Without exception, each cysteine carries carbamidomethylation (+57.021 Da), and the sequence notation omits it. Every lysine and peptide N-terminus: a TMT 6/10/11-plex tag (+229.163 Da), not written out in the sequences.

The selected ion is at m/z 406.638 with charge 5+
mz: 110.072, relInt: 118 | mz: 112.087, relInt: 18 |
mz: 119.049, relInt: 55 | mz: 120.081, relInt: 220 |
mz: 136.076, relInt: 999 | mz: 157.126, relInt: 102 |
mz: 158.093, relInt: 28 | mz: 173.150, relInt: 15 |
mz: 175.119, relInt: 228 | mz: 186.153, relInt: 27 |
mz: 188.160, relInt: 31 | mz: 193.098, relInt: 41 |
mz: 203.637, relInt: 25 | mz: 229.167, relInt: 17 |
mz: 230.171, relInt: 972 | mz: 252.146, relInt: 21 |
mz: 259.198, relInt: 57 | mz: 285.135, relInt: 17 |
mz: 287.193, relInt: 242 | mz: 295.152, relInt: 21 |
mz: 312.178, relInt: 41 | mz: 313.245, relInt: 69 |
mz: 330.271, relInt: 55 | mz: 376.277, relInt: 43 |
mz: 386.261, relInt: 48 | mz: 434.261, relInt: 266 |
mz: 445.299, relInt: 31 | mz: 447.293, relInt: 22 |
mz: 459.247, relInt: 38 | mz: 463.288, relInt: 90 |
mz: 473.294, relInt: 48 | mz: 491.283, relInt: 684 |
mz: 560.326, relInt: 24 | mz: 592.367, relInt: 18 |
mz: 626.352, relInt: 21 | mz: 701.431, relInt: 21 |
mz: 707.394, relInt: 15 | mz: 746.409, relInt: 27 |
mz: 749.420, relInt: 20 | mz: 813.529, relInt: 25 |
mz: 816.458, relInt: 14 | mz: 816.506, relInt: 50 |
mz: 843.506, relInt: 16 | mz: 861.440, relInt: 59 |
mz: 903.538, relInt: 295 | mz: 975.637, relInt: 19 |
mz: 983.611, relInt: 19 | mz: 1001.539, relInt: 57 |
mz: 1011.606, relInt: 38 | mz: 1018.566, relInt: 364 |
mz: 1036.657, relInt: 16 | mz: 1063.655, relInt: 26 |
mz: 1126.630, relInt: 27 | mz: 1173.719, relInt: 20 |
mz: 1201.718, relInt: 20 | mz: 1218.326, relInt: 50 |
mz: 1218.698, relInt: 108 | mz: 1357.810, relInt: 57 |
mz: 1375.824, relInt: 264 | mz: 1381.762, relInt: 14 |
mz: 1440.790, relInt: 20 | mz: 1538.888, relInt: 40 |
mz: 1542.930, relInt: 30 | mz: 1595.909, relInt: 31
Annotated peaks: 110.072 (immonium H), 112.087 (immonium R-NH3), 120.081 (immonium F), 136.076 (immonium Y), 158.093 (y1-NH3), 175.119 (y1), 230.171 (cleaved tag), 259.198 (a1), 285.135 (internal-FH), 287.193 (b1), 295.152 (y2-NH3), 312.178 (y2), 434.261 (b2), 445.299 (internal-SK), 459.247 (y3), 463.288 (a3), 473.294 (internal-KN[+0.9840]), 491.283 (b3), 560.326 (internal-KN[+0.9840]S), 592.367 (internal-SKF), 707.394 (internal-N[+0.9840]SKF), 816.506 (y4), 903.538 (y5), 983.611 (a5), 1001.539 (y6-NH3), 1011.606 (b5), 1018.566 (y6), 1126.630 (b6), 1357.810 (y7-H2O), 1375.824 (y7), 1538.888 (y8), 1595.909 (y9)
Peptide call: GFGYKN[+0.9840]SKFHR
Estimated confidence: high, 99%
Mods: deamidation on N6
Elemental formula: C86[13C]12H148N21[15N]3O22
Theoretical neutral mass: 2028.1514 Da
Matched intensity: 83%
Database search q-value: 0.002
Protein match: Peptidyl-prolyl cis-trans isomerase B (PPIB, P23284)
Precursor neutral mass: 2028.154 Da
Residues the ladder does not order: none

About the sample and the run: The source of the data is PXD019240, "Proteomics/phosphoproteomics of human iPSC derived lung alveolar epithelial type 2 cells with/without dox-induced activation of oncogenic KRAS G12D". Sample from Homo sapiens. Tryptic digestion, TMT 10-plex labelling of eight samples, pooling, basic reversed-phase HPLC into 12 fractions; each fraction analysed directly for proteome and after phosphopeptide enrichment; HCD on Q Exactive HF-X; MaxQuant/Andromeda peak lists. Sample details: strain: iPSC line with NKX2-1 GFP and SFTPC tdTomato reporters; material: iPSC-derived alveolar epithelial type 2 cells; genotype: doxycycline-inducible KRAS G12D in AAVS1; extract: whole proteome; tmt mix: doxycycline vs vehicle. Digest: trypsin. MS instrument: Q Exactive HF-X. Peaks come from MaxQuant's processed lists, in which most multiply charged fragments are given as 1+.